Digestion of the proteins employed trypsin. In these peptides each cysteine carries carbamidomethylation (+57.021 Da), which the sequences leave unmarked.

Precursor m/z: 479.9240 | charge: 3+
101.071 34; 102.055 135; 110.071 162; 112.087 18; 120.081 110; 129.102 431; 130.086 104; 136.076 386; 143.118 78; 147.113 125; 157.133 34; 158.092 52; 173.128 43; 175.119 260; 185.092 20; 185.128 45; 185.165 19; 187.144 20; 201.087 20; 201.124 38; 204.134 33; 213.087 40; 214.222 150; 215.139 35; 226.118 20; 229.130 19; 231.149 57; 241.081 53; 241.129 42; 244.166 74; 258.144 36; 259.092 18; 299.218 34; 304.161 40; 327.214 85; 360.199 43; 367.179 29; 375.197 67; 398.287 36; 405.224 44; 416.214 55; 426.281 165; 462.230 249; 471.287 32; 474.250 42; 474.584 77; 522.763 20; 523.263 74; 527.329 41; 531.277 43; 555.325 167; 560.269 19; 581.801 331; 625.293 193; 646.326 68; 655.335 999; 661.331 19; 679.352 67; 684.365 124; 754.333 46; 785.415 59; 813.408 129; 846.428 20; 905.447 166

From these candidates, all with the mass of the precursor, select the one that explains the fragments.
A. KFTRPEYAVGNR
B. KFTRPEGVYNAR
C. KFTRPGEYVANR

B - KFTRPEGVYNAR.

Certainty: secure, 99%
Fragment ions:
- imm(E), 102.06
- imm(R-NH3), 112.09
- imm(F), 120.08
- imm(Y), 136.08
- y1-NH3, 158.09
- y1, 175.12
- y2-NH3, 229.13
- y3, 360.20
- internal-FTR, 405.22
- parent-NH3+++, 474.25
- y9-NH3++, 522.76
- y4, 523.26
- y9++, 531.28
- y10++, 581.80
- y11-H2O++, 646.33
- y11++, 655.34
- y6, 679.35
- y8, 905.45